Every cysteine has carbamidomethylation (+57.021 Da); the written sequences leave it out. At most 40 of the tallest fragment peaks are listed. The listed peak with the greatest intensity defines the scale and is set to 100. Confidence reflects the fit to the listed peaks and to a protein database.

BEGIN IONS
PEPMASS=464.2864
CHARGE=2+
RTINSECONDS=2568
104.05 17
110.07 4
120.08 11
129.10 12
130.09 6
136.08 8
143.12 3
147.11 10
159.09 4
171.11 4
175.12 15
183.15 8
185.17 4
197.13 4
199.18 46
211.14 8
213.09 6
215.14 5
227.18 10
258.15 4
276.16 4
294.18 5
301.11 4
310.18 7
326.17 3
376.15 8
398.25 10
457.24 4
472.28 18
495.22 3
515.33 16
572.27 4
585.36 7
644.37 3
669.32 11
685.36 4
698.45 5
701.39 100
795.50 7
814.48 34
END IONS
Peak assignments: 143.12: internal-LG-CO | 171.11: internal-LG | 175.12: y1+ | 199.18: a2+ | 227.18: b2+ | 301.11: internal-GEN | 515.33: y4+ | 644.37: y5+ | 701.39: y6+ | 814.48: y7+
Proposed sequence: ILGENLIR (confidence 99%)
Calculated mass: 926.5549 Da | Precursor error: +3.6 ppm | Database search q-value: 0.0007 | Residues the ladder does not order: N5-I7

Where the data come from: Sample: Actinia fragacea. Experimental condition: extract: SDT buffer protein extract, trypsin digest. Cleavage enzyme: trypsin. Fragmentation was carried out by HCD, with Q Exactive HF as the instrument.